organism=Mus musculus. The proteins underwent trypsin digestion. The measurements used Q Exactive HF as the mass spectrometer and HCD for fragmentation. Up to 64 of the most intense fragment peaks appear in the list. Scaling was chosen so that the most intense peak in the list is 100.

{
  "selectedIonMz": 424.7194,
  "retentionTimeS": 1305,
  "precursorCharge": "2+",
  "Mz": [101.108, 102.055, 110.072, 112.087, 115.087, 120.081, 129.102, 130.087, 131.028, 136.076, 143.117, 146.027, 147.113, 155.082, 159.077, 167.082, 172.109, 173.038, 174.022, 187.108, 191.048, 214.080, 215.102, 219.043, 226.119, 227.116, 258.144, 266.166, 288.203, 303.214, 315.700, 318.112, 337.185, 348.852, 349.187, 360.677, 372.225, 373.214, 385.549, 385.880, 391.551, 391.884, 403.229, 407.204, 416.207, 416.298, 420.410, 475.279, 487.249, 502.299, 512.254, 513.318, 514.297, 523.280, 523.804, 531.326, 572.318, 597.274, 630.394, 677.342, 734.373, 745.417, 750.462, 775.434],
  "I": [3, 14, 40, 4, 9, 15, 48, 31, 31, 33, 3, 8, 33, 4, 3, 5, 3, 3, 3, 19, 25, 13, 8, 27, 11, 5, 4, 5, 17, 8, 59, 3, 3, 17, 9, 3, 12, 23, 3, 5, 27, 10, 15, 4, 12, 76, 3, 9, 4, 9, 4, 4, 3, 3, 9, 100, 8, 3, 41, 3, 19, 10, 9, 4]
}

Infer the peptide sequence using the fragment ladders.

Taking the precursor at m/z 424.7194 with its charge of 2+, we get a neutral mass of 847.424 Da.

Reading from the C-terminal end, the y series starts at water plus a proton (19.018):
y1 147.113: +128.095 = K
y2 303.214: +156.101 = R
y3 416.298: +113.084 = L/I
y4 531.326: +115.028 = D
y5 630.394: +99.068 = V
y6 745.417: +115.023 = D
Difference between MH+ and the last y ion: 103.01 = C

b ladder as read from the N-terminus, with a proton (1.007) as the base:
b2 219.043: +218.036 = a gap, perhaps C + D
b3 318.112: +99.069 = V

Matched to CDVDIRK, 847.422 Da calc. The masses do not tell L from I, so that choice is not read from the ladders.

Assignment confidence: near certain
Peaks accounted for: imm. K at 101.108; imm. R-NH3 at 112.087; y(1)-H2O at 129.102; y(1)-NH3 at 130.087; y(1) at 147.113; DV-CO internal at 187.108; a(2) at 191.048; DV internal at 215.102; b(2) at 219.043; y(4)^2 at 266.166; y(2) at 303.214; y(5)^2 at 315.700; b(3) at 318.112; y(6)^2 at 373.214; prec-NH3^2 at 416.207; y(3) at 416.298; y(4)-H2O at 513.318; y(4)-NH3 at 514.297; y(4) at 531.326; y(5) at 630.394; y(6) at 745.417